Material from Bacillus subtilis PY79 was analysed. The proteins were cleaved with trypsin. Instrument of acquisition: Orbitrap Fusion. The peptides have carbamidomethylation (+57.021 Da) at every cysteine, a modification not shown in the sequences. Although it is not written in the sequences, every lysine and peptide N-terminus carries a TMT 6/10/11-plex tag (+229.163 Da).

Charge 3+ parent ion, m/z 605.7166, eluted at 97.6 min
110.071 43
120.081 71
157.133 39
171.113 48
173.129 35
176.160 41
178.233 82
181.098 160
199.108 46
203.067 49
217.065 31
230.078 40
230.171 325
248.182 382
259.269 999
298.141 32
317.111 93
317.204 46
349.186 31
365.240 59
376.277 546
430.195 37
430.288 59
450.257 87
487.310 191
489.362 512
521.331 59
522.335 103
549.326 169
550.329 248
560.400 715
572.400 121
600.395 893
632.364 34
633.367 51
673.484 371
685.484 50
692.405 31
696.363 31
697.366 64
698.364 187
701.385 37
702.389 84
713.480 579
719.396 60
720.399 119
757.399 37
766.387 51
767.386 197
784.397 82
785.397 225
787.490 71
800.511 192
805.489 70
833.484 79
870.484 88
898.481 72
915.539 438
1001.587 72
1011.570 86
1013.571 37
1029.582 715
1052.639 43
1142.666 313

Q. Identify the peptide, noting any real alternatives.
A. SIGLISDNLLALK
Chance of being right: 0.99

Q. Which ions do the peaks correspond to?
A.
  171.113 int(IG)
  203.067 int(SD)
  230.078 int(DN)
  230.171 tag ion
  317.111 int(SDN)
  317.204 b1
  376.277 y1
  430.195 int(ISDN)
  430.288 b2
  487.310 b3
  489.362 y2
  560.400 y3
  572.400 a4
  600.395 b4
  673.484 y4
  685.484 a5
  713.480 b5
  800.511 b6
  915.539 b7
  1001.587 a8
  1011.570 b8-H2O
  1029.582 b8
  1142.666 b9

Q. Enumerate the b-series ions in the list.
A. b1, b2, b3, b4, b5, b6, b7, b8 and b9.

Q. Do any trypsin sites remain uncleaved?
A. Missed sites: 0.